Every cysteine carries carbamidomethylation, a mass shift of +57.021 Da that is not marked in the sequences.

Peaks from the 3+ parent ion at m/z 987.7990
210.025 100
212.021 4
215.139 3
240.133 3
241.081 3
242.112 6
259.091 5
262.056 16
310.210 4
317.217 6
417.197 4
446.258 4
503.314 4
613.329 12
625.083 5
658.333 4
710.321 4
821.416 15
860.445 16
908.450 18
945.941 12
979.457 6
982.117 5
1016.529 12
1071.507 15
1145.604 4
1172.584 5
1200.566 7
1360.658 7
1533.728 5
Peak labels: y4 at 446.258, y7 at 821.416, y8 at 908.450, y9 at 1071.507, y10 at 1200.566, y23^2+ at 1360.658, b2 at 242.112, b16^2+ at 945.941, p-NH3^3+ at 982.117, int. PLV at 310.210
Best hit: (+42.01)-AQPLVKKDDDHDDELEYSPFMGIEK
Probability correct: 90%
Modifications: acetylation on the N-terminus
Theoretical neutral mass: 2960.3750 Da
Backbone bonds with an ion: 6 of 24
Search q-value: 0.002
Organism: Arabidopsis thaliana
Order taken from the database: A1-Q2, P3-L15, P19-M21, G22-K25

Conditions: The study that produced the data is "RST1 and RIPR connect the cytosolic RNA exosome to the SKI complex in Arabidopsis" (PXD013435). The biological source of the sample is Arabidopsis thaliana. The sample: strain: Col-0; material: flower buds. Enzyme used for proteolysis: trypsin. The experiment used Q Exactive as its mass spectrometer.